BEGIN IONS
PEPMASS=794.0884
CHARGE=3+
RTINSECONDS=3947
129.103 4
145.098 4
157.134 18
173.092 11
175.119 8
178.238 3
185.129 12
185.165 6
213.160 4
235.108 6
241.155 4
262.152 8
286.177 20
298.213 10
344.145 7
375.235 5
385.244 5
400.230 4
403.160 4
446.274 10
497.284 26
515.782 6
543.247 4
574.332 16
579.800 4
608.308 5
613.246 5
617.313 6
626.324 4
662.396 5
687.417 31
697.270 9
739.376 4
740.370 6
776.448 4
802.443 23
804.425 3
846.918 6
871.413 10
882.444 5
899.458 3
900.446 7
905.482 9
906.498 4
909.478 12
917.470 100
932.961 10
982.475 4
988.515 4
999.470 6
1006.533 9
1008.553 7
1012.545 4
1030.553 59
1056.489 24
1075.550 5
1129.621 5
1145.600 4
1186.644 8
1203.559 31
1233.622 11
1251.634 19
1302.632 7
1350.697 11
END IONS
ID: AILVQHNETSTGVLN(+0.98)DIQAISR
Reliability: almost certain, 99%
Precursor mass error: +1.7 ppm; Matched intensity: 63%; Cleavages seen: 17 of 21; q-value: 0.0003
Peak identities: a2 (157.134), y1 (175.119), b2 (185.129), int(LV-CO) (185.165), int(LV) (213.160), y2 (262.152), b3 (298.213), int(LN(+0.98)D) (344.145), y3 (375.235), y4 (446.274), y9++ (515.782), y5 (574.332), b12-H2O++ (617.313), b12++ (626.324), b6 (662.396), y6 (687.417), b7 (776.448), y7 (802.443), y8-H2O (899.458), y8-NH3 (900.446), b8 (905.482), y8 (917.470), b9-H2O (988.515), b9 (1006.533), y9-H2O (1012.545), y9 (1030.553), b10-H2O (1075.550), y10 (1129.621), y11 (1186.644), b12-H2O (1233.622), b12 (1251.634), b13 (1350.697)

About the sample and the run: The sample is from Moorella thermoacetica ATCC 39073. Sample conditions: strain: ATCC 39073. Peptides were generated by digestion with trypsin. These are HCD spectra acquired on Orbitrap Fusion Lumos.